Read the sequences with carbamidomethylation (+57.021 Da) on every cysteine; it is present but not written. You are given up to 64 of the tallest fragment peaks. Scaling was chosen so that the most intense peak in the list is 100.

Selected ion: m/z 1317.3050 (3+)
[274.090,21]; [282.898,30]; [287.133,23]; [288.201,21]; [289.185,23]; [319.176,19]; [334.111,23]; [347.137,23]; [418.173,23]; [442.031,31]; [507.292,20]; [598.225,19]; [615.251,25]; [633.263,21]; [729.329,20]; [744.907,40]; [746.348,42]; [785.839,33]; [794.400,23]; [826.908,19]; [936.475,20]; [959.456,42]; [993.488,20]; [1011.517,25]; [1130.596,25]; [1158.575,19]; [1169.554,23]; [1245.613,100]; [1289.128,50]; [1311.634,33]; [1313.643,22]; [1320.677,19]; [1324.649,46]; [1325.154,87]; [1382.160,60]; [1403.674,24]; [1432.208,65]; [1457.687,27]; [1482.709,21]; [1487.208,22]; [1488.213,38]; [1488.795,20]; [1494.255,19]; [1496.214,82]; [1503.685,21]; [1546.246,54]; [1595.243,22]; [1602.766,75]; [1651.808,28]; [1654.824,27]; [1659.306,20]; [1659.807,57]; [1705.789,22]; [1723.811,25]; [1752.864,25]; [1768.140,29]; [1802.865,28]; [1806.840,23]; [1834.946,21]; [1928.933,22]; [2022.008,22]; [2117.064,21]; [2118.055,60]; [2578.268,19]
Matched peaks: y(3) +AAK at 289.185; y(7) at 794.400; y(11) at 1320.677; y(14) +MAE at 1651.808; y(18) at 2022.008; y(18)(2+) at 1011.517; y(22)(2+) at 1245.613; y(23)(2+) +S at 1289.128; y(24)(2+) +A at 1324.649; y(25)(2+) +D at 1382.160; y(27)(2+) +EV at 1496.214; y(29)(2+) +NV at 1602.766; y(30)(2+) +I at 1659.306; b(3) +SQM at 347.137; b(6) +TGQ at 633.263; b(7) +I at 746.348; b(9) +NV at 959.456; y(27)-H2O(2+) at 1487.208; b(6)-H2O at 615.251; b(7)-NH3 at 729.329; b(11)-H2O at 1169.554; precursor-NH3(3+) at 1311.634; internal-TGQ at 287.133; internal-QMTG at 418.173; y(24)(2+) iso1 at 1325.154; y(30)(2+) iso1 at 1659.807
Match: SQMTGQINVEVDASPQQDLSAVMAEIREQYENVAAK [90%]
Formula: C165H269N47O61S2
Calculated monoisotopic mass: 3948.8833 Da
Error: +2.5 ppm
Explained intensity: 50%
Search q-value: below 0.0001
Protein: Keratin 15 (krt94, A0A671TYG0)
Position in protein: 261-296
Organism: Sparus aurata
Precursor neutral mass: 3948.893 Da
Order taken from the database: S1-M3, T4-Q6, N8-V9, E10-V11, P15-D18, L19-V22, M23-E25, I26-Q29, Y30-V33, A34-K36

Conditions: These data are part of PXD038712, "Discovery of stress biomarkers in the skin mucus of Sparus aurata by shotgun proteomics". Biological source: Sparus aurata. The sample: material: skin mucus; treatment: repeated net-handling. Cleaved with trypsin. Mass spectrometer: Q Exactive.